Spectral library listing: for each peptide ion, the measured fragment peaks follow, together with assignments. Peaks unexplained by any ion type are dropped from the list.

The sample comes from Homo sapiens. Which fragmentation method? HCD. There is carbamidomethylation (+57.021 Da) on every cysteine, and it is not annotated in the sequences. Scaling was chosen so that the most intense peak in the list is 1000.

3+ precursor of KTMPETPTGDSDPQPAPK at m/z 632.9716
  129.102(358) = y1-H2O
  169.097(52) = internal-PA
  171.113(127) = internal-TP-CO
  199.108(134) = internal-TP
  226.118(246) = internal-PQ
  226.155(132) = y2-H2O
  227.103(102) = internal-PE
  244.165(542) = y2
  319.187(183) = y6^2+
  328.151(222) = internal-PET
  361.188(173) = b3
  371.155(135) = internal-PTGD
  394.207(162) = internal-PQPA
  412.255(580) = y4
  459.190(78) = internal-TMPE
  573.216(148) = internal-PTGDSD
  587.284(81) = b5
  605.292(93) = y12^2+
  637.367(1000) = y6
  670.326(160) = b6-H2O
  688.333(205) = b6
  839.420(116) = y8
  1011.471(149) = y10
  1112.524(66) = y11
ID confidence: 0.99

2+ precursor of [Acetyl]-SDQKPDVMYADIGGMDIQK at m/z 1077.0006
  129.103(406) = y1-H2O
  227.067(246) = b2-H2O
  244.094(400) = internal-DQ
  257.162(76) = y2-H2O
  372.190(83) = internal-DQK
  373.136(78) = b3
  748.368(295) = y7
  861.452(338) = y8
  890.935(75) = y16^2+
  946.464(164) = y17-NH3^2+
  976.484(156) = y9
  1047.522(132) = y10
  1068.495(79) = p-NH3^2+
  1210.581(179) = y11
  1292.557(205) = b11
  1341.630(256) = y12
  1440.711(153) = y13
  1652.775(1000) = y15
  1765.761(82) = b16
ID confidence: 0.99